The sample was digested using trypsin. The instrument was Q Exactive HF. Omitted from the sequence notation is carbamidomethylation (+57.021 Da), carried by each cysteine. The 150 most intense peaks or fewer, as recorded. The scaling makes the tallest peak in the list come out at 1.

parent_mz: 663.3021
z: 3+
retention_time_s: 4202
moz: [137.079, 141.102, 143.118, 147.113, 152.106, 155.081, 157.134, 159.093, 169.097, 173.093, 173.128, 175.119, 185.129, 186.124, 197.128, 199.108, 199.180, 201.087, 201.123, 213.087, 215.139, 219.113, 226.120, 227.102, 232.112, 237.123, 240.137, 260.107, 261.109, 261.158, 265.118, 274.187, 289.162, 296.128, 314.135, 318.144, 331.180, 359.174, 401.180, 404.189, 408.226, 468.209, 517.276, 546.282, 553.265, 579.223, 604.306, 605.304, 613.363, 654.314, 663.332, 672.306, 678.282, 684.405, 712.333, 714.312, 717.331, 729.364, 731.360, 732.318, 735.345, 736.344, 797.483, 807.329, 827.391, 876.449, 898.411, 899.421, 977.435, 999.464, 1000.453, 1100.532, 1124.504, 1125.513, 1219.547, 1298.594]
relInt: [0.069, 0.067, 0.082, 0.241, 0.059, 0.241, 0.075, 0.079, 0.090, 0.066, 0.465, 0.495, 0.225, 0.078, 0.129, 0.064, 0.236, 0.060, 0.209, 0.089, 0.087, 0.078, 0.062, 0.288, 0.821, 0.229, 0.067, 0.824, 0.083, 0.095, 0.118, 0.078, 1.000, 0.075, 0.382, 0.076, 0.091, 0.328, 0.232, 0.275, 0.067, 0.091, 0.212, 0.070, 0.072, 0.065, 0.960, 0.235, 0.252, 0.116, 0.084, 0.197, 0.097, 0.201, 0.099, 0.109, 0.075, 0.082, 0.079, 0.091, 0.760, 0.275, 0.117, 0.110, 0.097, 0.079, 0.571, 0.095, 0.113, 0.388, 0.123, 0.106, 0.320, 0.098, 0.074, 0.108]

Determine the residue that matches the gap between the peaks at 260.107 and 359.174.
The gap equals 99.067 and corresponds to valine (V), which has a residue mass of 99.068.

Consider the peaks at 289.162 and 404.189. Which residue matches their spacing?
Here the gap is 115.027, a match for aspartate (D) with its residue mass of 115.027.

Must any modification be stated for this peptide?
None.

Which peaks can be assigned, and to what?
155.081  PG internal
173.128  SL-CO internal
175.119  y1
197.128  VP internal
199.108  PE-CO internal
201.123  SL internal
227.102  PE internal
232.112  a2
237.123  YT-CO internal
260.107  b2
261.109  b2 13C
265.118  YT internal
289.162  y3
314.135  PES internal
318.144  PGY internal
331.180  a3
359.174  b3
404.189  y4
468.209  PESPG internal
517.276  y5
604.306  y6
605.304  y6 13C
672.306  b6
717.331  y7-H2O
735.345  y7
736.344  y7 13C
898.411  y8
899.421  y8 13C
999.464  y9
1219.547  y11
1298.594  y12-H2O

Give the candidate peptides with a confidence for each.
1) CVVPESPGYTYMSLDGGR 99%

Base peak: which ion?
For m/z 289.162, the assignment is y3: the last 3 residues (GGR), charge 1+.

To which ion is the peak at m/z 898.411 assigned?
The m/z 898.411 peak is y8, meaning the last 8 residues (YMSLDGGR), charge 1+.

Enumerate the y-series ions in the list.
y1, y3, y4, y5, y6, y7, y8, y9 and y11.

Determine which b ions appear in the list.
b2, b3 and b6.